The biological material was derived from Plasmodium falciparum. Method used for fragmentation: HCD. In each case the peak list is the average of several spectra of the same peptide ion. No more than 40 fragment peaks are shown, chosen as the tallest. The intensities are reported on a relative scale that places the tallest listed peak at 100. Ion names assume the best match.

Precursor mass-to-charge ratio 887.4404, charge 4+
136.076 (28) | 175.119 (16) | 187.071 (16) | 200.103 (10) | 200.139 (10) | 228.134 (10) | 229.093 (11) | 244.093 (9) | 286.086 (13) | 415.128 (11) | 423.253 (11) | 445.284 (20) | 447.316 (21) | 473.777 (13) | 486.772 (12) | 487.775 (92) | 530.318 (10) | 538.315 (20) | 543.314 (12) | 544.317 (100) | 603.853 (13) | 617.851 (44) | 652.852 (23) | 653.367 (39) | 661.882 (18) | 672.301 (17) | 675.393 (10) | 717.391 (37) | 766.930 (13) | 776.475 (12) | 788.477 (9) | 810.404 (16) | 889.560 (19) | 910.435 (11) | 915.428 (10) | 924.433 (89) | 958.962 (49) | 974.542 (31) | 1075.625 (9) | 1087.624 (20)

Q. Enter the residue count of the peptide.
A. Residue count: 28.

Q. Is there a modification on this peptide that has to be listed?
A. Yes, an iTRAQ 4-plex tag on the N-terminus, an iTRAQ 4-plex tag on K1, phosphorylation on S13 and an iTRAQ 4-plex tag on K27.

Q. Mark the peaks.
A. y1 175.119 | y2 447.316 | y5 776.475 | y6 889.560 | y6++ 445.284 | y8 1075.625 | y8++ 538.315 | y11++ 652.852 | y14++ 810.404 | y17+++ 672.301 | b3 675.393 | b4 788.477 | b5++ 423.253 | b6 974.542 | b6++ 487.775 | b7 1087.624 | b7++ 544.317 | b8++ 617.851 | b9++ 653.367 | b10++ 717.391 | b11++ 766.930 | y16-H3PO4++ 910.435 | y17-H3PO4++ 958.962 | internal GE 187.071 | internal AQ 200.103 | internal QV-CO 200.139 | internal QV 228.134 | internal EGG 244.093

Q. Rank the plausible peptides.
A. (+144.10)-K(+144.10)EELGELFAQVPS(+79.97)MGEEGGDADLSIEK(+144.10)R, confident, 99%

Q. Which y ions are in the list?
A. y1, y2, y5, y6, y8, y11, y14 and y17.

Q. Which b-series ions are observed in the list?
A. b3, b4, b5, b6, b7, b8, b9, b10 and b11.